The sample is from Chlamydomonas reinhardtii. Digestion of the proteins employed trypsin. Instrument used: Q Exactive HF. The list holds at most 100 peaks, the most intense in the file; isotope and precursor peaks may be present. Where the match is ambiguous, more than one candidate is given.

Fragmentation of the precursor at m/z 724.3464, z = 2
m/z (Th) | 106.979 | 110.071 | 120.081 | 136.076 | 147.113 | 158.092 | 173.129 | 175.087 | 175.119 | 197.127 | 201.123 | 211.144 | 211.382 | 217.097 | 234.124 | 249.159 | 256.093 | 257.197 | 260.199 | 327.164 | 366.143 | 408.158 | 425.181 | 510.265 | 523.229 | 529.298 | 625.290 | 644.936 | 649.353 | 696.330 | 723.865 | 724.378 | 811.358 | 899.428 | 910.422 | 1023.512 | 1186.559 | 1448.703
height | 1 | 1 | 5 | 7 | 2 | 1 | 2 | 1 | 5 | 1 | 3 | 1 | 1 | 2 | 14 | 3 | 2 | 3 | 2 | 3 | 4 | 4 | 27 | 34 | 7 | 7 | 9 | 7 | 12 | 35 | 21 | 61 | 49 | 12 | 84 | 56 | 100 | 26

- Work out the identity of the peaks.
  175.119 y1, 510.265 y4, 625.290 y5, 696.330 y6, 811.358 y7, 910.422 y8, 1023.512 y9, 1186.559 y10, 425.181 b3, 158.092 y1-NH3, 408.158 b3-NH3, 234.124 a2, 120.081 immonium F, 136.076 immonium Y

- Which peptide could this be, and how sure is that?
  - NFYLVDADSFTR 99%

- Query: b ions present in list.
  b3.

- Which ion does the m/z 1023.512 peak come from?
  m/z 1023.512 is identified as y9, representing the last 9 residues (LVDADSFTR), charge 1+.